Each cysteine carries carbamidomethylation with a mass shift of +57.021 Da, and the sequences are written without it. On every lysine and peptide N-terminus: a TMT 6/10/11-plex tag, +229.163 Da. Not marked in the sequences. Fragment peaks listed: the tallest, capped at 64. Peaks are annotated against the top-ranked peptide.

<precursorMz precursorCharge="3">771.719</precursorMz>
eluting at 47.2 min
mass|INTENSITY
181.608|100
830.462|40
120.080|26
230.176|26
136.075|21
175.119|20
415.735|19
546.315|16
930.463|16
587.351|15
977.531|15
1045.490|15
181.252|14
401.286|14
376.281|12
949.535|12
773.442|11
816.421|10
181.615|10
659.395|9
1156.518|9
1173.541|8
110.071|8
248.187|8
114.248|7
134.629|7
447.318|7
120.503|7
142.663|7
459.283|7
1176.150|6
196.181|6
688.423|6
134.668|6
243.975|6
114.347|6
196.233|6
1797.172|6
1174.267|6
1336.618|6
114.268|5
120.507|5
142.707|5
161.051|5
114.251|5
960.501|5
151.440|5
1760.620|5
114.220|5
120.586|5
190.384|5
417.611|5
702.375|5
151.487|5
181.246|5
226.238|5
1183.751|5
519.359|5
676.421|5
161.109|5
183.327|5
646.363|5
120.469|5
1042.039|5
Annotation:
y1	175.12
y3	401.29
y5	587.35
y6	702.38
y8	816.42
y9	930.46
y10	1045.49
y11	1173.54
y12	1336.62
b2	459.28
b3	546.32
b4	659.40
b5	773.44
b6	830.46
b7	977.53
y11-NH3	1156.52
b7-NH3	960.50
a7	949.54
Imm-F	120.08
Imm-Y	136.08
Candidate: QTSLNGFYQDNGGDADLLR
Confidence in the match: firm
Modifications: only the fixed ones; Elemental formula: C96[13C]4H154N27[15N]O35; Monoisotopic mass: 2312.1236 Da; Backbone bonds with an ion: 14 of 18; Organism: Escherichia coli; Stretches of unproven order: Q1-T2, A15-D16

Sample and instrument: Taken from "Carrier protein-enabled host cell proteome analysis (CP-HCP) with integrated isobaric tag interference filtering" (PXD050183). Sample source (organism): Escherichia coli. The sample: strain: DH5-alpha; material: cell lysate digest; medium: LB broth. Peptides were generated by digestion with trypsin. Fragment spectra were generated by HCD and measured on Orbitrap Fusion.